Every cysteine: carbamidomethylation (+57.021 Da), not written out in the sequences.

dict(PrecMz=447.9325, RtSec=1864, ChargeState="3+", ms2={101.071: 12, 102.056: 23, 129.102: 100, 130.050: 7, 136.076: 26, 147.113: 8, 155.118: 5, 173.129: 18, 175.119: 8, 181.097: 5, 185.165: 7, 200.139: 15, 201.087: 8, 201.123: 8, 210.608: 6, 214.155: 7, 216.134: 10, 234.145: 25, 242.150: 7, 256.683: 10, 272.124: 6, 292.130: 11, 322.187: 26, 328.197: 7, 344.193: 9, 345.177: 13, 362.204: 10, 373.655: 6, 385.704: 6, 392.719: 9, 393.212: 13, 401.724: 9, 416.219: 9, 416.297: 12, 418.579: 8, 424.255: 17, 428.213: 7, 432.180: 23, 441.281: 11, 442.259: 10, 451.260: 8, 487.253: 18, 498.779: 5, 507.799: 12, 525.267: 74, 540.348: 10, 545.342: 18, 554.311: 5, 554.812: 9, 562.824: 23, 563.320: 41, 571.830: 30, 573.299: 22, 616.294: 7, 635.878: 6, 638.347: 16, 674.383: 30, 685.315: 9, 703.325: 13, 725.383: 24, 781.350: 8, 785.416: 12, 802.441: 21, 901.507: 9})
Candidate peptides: {"AKQLVQEELRK": 0.99}
Mods: none | Chemical formula: C58H104N18O18 | Precursor mass error: -1.4 ppm | Share of listed intensity explained: 48% | Source protein: Serine/threonine-protein kinase MRCK beta (CDC42BPB, Q9Y5S2) | Location: 889-899 | Neutral mass: 1340.776 Da
Ions assigned: y1-18 129.10, y9-17^2 563.32, y9^2 571.83, y5 674.38, y9-18^2 562.82, immonium E 102.06, y6 802.44, y4 545.34, b4-17 424.26, b2 200.14, y6-17^2 393.21, y8^2 507.80, y6-17 785.42, immonium Q 101.07, y3 416.30, b4 441.28, precursor-17^3 442.26, b5 540.35, y6^2 401.72, y6-18^2 392.72, y7 901.51, y7^2 451.26, y1 147.11, b3 328.20, y10^2 635.88

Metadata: Biological source: Homo sapiens. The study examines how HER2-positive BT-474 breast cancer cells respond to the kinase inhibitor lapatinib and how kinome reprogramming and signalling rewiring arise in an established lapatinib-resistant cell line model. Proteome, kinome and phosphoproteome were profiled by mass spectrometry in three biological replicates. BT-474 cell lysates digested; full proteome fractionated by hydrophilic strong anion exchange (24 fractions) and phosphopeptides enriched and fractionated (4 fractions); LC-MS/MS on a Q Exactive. Sample details: material: cultured breast cancer cells. Digestion: trypsin. How were the ions fragmented? By HCD.